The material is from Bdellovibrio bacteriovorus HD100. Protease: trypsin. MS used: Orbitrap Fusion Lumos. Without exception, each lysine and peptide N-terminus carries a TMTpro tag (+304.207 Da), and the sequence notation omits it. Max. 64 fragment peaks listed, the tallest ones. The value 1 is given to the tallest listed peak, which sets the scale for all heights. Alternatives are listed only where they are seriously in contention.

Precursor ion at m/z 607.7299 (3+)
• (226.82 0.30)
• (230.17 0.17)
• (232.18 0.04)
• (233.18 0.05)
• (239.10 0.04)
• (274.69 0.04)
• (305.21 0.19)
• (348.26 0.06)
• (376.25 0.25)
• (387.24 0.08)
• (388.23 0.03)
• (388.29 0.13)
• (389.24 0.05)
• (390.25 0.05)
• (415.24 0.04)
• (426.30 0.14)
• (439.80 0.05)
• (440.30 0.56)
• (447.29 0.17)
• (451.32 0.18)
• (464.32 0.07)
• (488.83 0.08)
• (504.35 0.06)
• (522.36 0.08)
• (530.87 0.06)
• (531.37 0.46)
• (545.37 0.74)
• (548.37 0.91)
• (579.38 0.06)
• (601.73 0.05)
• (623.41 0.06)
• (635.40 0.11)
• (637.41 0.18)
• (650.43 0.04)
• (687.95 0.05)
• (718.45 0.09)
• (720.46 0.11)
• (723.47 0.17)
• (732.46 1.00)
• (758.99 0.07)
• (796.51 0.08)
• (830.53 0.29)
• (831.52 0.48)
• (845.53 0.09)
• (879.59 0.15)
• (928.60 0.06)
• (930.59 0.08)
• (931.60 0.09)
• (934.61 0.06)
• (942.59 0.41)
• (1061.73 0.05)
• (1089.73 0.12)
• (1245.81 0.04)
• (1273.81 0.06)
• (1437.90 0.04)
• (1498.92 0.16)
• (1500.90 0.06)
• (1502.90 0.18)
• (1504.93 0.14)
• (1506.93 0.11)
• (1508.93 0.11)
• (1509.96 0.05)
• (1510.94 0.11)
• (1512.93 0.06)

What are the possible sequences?
AAKPLPSPK
Chance of being right: 99%

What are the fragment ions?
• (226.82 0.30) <unassigned>
• (230.17 0.17) <unassigned>
• (232.18 0.04) <unassigned>
• (233.18 0.05) <unassigned>
• (239.10 0.04) <unassigned>
• (274.69 0.04) <y2^2>
• (305.21 0.19) <whole tag>
• (348.26 0.06) <a1>
• (376.25 0.25) <b1>
• (387.24 0.08) <unassigned>
• (388.23 0.03) <unassigned>
• (388.29 0.13) <unassigned>
• (389.24 0.05) <unassigned>
• (390.25 0.05) <unassigned>
• (415.24 0.04) <unassigned>
• (426.30 0.14) <unassigned>
• (439.80 0.05) <unassigned>
• (440.30 0.56) <b3^2>
• (447.29 0.17) <b2>
• (451.32 0.18) <y1>
• (464.32 0.07) <unassigned>
• (488.83 0.08) <b4^2>
• (504.35 0.06) <internal AK>
• (522.36 0.08) <unassigned>
• (530.87 0.06) <unassigned>
• (531.37 0.46) <unassigned>
• (545.37 0.74) <b5^2>
• (548.37 0.91) <y2>
• (579.38 0.06) <unassigned>
• (601.73 0.05) <precursor-H2O^3>
• (623.41 0.06) <unassigned>
• (635.40 0.11) <y3>
• (637.41 0.18) <b7^2>
• (650.43 0.04) <unassigned>
• (687.95 0.05) <y7^2>
• (718.45 0.09) <unassigned>
• (720.46 0.11) <unassigned>
• (723.47 0.17) <y8^2>
• (732.46 1.00) <y4>
• (758.99 0.07) <unassigned>
• (796.51 0.08) <unassigned>
• (830.53 0.29) <unassigned>
• (831.52 0.48) <unassigned>
• (845.53 0.09) <y5>
• (879.59 0.15) <b3>
• (928.60 0.06) <unassigned>
• (930.59 0.08) <unassigned>
• (931.60 0.09) <unassigned>
• (934.61 0.06) <unassigned>
• (942.59 0.41) <y6>
• (1061.73 0.05) <a5>
• (1089.73 0.12) <b5>
• (1245.81 0.04) <a7>
• (1273.81 0.06) <b7>
• (1437.90 0.04) <unassigned>
• (1498.92 0.16) <unassigned>
• (1500.90 0.06) <unassigned>
• (1502.90 0.18) <unassigned>
• (1504.93 0.14) <unassigned>
• (1506.93 0.11) <unassigned>
• (1508.93 0.11) <unassigned>
• (1509.96 0.05) <unassigned>
• (1510.94 0.11) <unassigned>
• (1512.93 0.06) <unassigned>

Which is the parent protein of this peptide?
Uncharacterized protein (Bd0746, Q6MPU5), residues 148 to 156.

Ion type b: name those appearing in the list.
b1, b2, b3, b4, b5 and b7.

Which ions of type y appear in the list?
y1, y2, y3, y4, y5, y6, y7 and y8.

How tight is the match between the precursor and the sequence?
From the calculated m/z, 607.7308, an error of -1.5 ppm follows.